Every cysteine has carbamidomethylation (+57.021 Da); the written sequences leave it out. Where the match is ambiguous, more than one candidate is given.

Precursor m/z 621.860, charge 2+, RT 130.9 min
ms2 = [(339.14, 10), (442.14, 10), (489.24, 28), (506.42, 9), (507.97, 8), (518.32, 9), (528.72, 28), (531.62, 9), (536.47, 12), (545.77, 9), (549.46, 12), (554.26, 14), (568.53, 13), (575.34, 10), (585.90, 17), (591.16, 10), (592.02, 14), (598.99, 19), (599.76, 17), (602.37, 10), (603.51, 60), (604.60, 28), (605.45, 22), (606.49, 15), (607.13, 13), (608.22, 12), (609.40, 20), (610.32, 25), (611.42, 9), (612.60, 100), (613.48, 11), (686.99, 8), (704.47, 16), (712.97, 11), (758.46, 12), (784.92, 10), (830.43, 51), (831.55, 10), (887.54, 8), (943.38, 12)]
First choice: ADLINNLGTIAK
Estimated probability: 75%
Annotation: 612.60 = parent-H2O^2+, 830.43 = y8, 489.24 = y5, 943.38 = y9, 602.37 = y6, 831.55 = y8 M+1

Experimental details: Species of origin: Mus musculus. The peptides come from proteins digested with trypsin. Which instrument? LTQ Orbitrap. Low-resolution MS/MS; allow 0.5 m/z on fragment masses.